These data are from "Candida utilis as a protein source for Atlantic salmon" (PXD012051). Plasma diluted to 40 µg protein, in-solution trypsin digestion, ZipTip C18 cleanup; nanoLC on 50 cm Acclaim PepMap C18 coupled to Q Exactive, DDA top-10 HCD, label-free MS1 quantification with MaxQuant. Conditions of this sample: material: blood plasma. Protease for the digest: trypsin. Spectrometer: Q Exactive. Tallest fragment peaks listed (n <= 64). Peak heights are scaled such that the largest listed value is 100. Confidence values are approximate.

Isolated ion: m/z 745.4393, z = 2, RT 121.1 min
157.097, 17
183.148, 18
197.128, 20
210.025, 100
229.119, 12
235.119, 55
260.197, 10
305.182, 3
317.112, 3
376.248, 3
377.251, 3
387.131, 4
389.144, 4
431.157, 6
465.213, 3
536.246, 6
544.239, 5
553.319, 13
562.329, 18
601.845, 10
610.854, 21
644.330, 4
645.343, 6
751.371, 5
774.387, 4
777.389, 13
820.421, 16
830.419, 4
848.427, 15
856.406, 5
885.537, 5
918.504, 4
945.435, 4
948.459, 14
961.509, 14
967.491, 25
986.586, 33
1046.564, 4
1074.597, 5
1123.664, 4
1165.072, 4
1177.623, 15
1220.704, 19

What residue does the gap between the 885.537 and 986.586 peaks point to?
Gap: 101.049 | Match: threonine (T) | Residue mass: 101.048

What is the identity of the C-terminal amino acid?
Lysine, K.

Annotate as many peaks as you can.
y9 986.586; y11^2 610.854; y11 1220.704; y10^2 562.329; b1 157.097; y10-H2O^2 553.319; y2 260.197; y11-H2O^2 601.845; internal PHTEA 536.246; y8 885.537; b9 1046.564; b8 918.504; internal PHTE 465.213

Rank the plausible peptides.
(+43.01)-LIPHTEALQALLK - probable

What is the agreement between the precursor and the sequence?
We calculate m/z 745.4405, so the error is -1.6 ppm.

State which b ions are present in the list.
b1, b8 and b9.